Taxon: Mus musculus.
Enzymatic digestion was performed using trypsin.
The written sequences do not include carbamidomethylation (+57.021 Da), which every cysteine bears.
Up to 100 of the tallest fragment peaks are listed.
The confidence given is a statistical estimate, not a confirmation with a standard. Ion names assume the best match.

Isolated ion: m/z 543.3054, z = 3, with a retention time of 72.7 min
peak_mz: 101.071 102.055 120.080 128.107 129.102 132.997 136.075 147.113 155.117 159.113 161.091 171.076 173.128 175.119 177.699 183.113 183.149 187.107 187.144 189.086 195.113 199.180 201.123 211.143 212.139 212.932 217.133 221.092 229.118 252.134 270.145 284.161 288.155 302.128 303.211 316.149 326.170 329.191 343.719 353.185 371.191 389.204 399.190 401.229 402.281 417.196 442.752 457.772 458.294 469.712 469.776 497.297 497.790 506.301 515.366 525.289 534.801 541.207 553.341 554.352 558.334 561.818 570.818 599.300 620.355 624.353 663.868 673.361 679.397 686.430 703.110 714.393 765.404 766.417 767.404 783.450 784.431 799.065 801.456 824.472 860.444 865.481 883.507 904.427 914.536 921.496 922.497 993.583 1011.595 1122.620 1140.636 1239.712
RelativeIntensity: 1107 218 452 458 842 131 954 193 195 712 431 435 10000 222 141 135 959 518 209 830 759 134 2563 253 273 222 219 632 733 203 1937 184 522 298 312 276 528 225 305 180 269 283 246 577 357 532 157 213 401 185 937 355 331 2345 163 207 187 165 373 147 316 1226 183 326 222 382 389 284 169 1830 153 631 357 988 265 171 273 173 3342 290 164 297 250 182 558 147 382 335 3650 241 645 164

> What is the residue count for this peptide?
It contains 15 residues.

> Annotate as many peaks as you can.
102.055: immonium E, 129.102: y1-18, 147.113: y1, 159.113: int(SV-28), 161.091: int(TS-28), 171.076: int(TS-18), 173.128: a2, 183.113: b2-18, 183.149: int(PL-28), 187.107: int(SV), 189.086: int(TS), 201.123: b2, 211.143: int(PL), 229.118: int(VE), 270.145: int(VTS-18), 284.161: b3-18, 288.155: int(VTS), 303.211: y2, 316.149: int(SVE), 326.170: int(VEP), 343.719: y6^2+, 371.191: b4-18, 389.204: b4, 401.229: y7^2+, 402.281: y3, 417.196: int(TSVE), 457.772: y8^2+, 497.790: y9-17^2+, 506.301: y9^2+, 515.366: y4, 561.818: y10-18^2+, 570.818: y10^2+, 599.300: b6-18, 620.355: y11^2+, 663.868: y12^2+, 686.430: y6, 714.393: y13^2+, 784.431: y7-17, 801.456: y7, 914.536: y8, 1011.595: y9, 1122.620: y10-18, 1140.636: y10, 1239.712: y11

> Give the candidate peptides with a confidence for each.
1. TVTSVEPLN(+0.98)GNLVRK - 0.99

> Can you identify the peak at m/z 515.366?
The ion observed at m/z 515.366 is y4. It represents the last 4 residues (LVRK), charge 1+.

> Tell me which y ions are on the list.
y1, y2, y3, y4, y6, y7, y8, y9, y10, y11, y12 and y13.

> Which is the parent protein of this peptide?
Lymphocyte antigen 6D (Ly6d, P35459), residues 47 to 61.

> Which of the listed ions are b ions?
b2 and b4.